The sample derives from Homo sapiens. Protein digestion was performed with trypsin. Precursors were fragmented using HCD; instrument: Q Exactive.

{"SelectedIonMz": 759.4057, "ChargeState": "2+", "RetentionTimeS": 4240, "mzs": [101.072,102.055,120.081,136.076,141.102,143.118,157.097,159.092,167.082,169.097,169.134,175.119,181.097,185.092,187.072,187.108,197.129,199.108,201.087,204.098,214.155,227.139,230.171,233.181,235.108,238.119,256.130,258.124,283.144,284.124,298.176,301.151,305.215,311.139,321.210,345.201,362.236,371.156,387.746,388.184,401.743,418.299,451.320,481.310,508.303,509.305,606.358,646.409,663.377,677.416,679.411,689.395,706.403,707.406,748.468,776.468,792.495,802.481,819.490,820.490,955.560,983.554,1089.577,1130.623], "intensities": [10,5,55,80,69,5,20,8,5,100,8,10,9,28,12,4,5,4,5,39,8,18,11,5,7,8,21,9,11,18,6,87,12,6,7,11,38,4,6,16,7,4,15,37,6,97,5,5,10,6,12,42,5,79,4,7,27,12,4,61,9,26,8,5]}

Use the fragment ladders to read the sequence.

Precursor at m/z 759.4057 and 2+, hence neutral mass 1516.797 Da.

The y series is read from the C-terminus and starts from water plus a proton (19.018):
y2 204.098: +185.080 = a mass that would fit A + N, or G + Q
y3 301.151: +97.053 = P
y4 388.184: +87.033 = S
Difference between MH+ and the last y ion: 1129.62 = a stretch of undetermined residues

Beginning at a proton (1.007), read the b ions from the N-terminus:
b1 362.236: +361.229 = G with the terminal +304.21
b2 509.305: +147.069 = F
b3 606.358: +97.053 = P
b4 707.406: +101.048 = T
b5 820.490: +113.084 = L/I
b6 983.554: +163.064 = Y
b7 1130.623: +147.069 = F

Together the steps give [+304.2071]-GFPTLYFSP<gap 185.080>, with each open stretch written as its mass. Mass does not tell L from I, so L stands for either.

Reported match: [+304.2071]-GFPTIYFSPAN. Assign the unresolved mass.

185.080 Da is AN, whose residues add up to 185.080.
Its calculated mass is 1516.789 Da, and the precursor gives 1516.797.

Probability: 0.99
Fragment ions: 120.08 -> immonium F, 136.08 -> immonium Y, 141.10 -> int. PA-CO, 157.10 -> int. SP-CO, 167.08 -> int. SP-H2O, 169.10 -> int. PA, 181.10 -> int. PT-H2O, 185.09 -> int. SP, 187.07 -> y2-NH3, 199.11 -> int. PT, 204.10 -> y2, 235.11 -> int. FS, 238.12 -> int. SPA-H2O, 256.13 -> int. SPA, 283.14 -> int. YF-CO, 284.12 -> y3-NH3, 301.15 -> y3, 305.22 -> tag ion, 311.14 -> int. YF, 362.24 -> b1, 371.16 -> y4-NH3, 388.18 -> y4, 481.31 -> a2, 509.31 -> b2, 606.36 -> b3, 679.41 -> a4, 689.40 -> b4-H2O, 707.41 -> b4, 792.50 -> a5, 802.48 -> b5-H2O, 820.49 -> b5, 955.56 -> a6, 983.55 -> b6, 1130.62 -> b7